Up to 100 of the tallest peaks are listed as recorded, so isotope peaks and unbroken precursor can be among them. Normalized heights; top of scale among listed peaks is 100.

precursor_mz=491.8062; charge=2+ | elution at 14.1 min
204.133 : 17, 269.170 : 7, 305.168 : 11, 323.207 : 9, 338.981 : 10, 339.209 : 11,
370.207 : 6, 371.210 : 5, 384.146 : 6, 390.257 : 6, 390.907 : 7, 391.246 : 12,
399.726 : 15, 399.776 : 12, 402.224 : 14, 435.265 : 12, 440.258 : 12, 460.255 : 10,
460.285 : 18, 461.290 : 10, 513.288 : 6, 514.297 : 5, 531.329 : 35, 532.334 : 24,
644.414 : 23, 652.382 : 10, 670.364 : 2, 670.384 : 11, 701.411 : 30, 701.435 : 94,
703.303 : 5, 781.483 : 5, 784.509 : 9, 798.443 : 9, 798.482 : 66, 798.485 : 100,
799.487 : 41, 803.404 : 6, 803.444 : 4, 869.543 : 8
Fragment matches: y_2 +GK 204.133, y_5 +AGK 460.285, y_6 +A 531.329, y_7 +L 644.414, y_8 +G 701.435, y_9 +P 798.482, y_10^2 +A 435.265, b_4 339.209, y_5 13C 461.290, y_6 13C 532.334, y_9 13C 799.487
Top hit: LAPGLAAGKGK
Chance of being right: 0.99
Mods: none | Formula: C44H79N13O12 | Error: +0.7 ppm | Share of listed intensity explained: 50% | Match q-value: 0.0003 | Protein's organism: Caulobacter vibrioides

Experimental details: Species sampled: Caulobacter vibrioides NA1000. The sample: strain: NA1000; medium: PYE. The peptides result from digestion with trypsin. The instrument used was timsTOF Pro.